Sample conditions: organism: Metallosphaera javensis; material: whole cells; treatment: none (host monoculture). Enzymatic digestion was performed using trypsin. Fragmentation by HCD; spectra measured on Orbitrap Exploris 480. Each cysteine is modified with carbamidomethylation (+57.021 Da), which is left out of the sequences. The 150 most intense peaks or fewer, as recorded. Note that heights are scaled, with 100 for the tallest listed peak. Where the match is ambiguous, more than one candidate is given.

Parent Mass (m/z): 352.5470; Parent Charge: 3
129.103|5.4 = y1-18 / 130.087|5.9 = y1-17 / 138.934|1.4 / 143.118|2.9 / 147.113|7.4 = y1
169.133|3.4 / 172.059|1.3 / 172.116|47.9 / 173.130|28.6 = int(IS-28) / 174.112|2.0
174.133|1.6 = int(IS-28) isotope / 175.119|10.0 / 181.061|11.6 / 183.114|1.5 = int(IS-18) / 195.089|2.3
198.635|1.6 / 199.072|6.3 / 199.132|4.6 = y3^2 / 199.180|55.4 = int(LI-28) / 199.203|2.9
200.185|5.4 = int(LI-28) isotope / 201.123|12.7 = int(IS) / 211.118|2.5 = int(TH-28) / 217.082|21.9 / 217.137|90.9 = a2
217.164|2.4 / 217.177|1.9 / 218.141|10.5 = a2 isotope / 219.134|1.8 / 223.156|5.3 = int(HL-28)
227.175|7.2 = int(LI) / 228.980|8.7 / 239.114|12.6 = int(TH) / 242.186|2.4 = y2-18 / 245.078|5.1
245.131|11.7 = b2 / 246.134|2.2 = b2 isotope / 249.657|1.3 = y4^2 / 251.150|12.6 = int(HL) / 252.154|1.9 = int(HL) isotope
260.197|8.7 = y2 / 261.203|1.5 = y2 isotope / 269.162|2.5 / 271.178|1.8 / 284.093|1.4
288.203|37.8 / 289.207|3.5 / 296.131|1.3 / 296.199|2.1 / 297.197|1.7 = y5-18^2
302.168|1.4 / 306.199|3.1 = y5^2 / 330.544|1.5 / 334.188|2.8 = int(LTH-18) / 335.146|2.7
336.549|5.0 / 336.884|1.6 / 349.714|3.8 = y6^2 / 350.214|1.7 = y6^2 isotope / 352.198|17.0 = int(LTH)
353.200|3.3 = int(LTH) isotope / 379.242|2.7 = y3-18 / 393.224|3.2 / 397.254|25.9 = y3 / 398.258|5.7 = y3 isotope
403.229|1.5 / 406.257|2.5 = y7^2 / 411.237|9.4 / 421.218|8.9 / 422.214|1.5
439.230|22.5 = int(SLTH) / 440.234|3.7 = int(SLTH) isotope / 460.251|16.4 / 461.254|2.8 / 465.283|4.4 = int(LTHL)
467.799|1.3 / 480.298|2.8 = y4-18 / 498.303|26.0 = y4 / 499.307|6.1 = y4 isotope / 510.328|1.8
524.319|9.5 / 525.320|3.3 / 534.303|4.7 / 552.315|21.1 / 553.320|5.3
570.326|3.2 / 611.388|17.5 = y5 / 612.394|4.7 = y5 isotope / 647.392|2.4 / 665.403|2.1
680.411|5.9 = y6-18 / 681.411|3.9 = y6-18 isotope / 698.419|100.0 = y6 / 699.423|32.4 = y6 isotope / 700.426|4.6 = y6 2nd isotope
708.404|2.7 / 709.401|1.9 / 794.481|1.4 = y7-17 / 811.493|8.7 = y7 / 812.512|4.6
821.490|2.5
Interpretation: MLISLTHLK (very strong)
Modifications: none
Molecular formula: C48H86N12O12S
Monoisotopic mass: 1054.6209 Da
Precursor error: -1.6 ppm
Matched intensity: 67%
Measured neutral mass: 1054.619 Da
Residues whose order the peaks leave open: M1-L2